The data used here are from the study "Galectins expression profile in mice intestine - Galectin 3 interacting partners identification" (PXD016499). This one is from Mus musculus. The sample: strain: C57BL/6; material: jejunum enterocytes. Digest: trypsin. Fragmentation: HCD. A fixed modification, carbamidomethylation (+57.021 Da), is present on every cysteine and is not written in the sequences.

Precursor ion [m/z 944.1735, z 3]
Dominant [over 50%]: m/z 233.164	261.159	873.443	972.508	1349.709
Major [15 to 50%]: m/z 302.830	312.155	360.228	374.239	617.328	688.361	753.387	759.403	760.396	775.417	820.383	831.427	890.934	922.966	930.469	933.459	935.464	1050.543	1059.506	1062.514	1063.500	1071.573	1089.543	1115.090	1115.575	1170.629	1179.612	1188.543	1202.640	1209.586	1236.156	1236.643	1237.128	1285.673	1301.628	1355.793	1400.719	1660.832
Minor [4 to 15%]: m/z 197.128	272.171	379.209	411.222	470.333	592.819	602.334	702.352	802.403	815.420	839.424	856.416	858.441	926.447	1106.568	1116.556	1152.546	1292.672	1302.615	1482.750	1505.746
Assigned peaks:
* 374.239 = y3 +NLK
* 617.328 = y5 +NE
* 688.361 = y6 +A
* 759.403 = y7 +A
* 873.443 = y8 +N
* 972.508 = y9 +V
* 1071.573 = y10 +V
* 1170.629 = y11 +V
* 1285.673 = y12 +D
* 1050.543 = y19²⁺
* 1115.090 = y20²⁺ +E
* 1179.612 = y21²⁺ +E
* 1236.156 = y22²⁺ +L
* 261.159 = b2 +LF
* 360.228 = b3 +V
* 1202.640 = b10
* 1349.709 = b11 +F
* 1660.832 = b14 +PVD
* 856.416 = y8-NH3
* 1106.568 = y20-NH3²⁺
* 592.819 = b10-H2O²⁺
* 233.164 = a2
* 197.128 = int. PV
* 312.155 = int. PVD
* 411.222 = int. PVDV
Candidates, best first:
#1 LFVLEEDLSRFPVDVVVNAANENLK | confident, 99%
Mods: none
Share of listed intensity explained: 56%
Bond coverage: 16 of 24
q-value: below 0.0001
From protein: Protein mono-ADP-ribosyltransferase PARP14 (Parp14, Q2EMV9)
Order taken from the database: L1-F2, D7-R10, P12-V13, N21-E22, N23-K25